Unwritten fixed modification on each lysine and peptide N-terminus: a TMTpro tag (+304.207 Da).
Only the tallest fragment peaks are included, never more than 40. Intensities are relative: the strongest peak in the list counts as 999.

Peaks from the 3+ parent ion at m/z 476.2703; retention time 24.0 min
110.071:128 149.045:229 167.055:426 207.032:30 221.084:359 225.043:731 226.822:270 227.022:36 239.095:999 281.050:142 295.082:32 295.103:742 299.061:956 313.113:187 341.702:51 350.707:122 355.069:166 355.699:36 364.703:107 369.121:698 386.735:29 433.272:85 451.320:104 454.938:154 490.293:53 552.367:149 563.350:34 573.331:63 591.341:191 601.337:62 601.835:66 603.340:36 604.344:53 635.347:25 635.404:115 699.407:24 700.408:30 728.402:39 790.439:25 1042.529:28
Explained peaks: [(451.320, "y1 +K"), (552.367, "y2 +T"), (699.407, "y3 +M(+15.99)"), (433.272, "b1 +Q"), (490.293, "b2 +G"), (591.341, "b3 +T"), (728.402, "b4 +H"), (364.703, "b4++"), (635.404, "y3-CH4SO"), (573.331, "b3-H2O"), (355.699, "b4-H2O++"), (563.350, "a3"), (700.408, "a4"), (454.938, "p-CH4SO+++"), (110.071, "immonium H")]
Best candidate: QGTHM(+15.99)TK
Posterior probability: 0.90
Molecular formula: C48[13C]14H105N13[15N]4O18S
Monoisotopic mass: 1425.7895 Da
Precursor error: -0.3 ppm
Share of listed intensity explained: 17%
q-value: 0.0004
Source protein: Large ribosomal subunit protein uL4 (rplD, P61061)
Location: 46-52
Protein's organism: Bdellovibrio bacteriovorus
Measured neutral mass: 1425.789 Da

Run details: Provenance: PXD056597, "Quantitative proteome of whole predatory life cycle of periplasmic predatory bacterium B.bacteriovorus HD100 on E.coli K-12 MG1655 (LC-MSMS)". Source organism: Bdellovibrio bacteriovorus HD100. Conditions of this sample: strain: HD100 and K-12 MG1655; material: cell pellet; genotype: wild type; medium: Ca/HEPES buffer. The digestion used trypsin. MS/MS acquired on Orbitrap Fusion Lumos.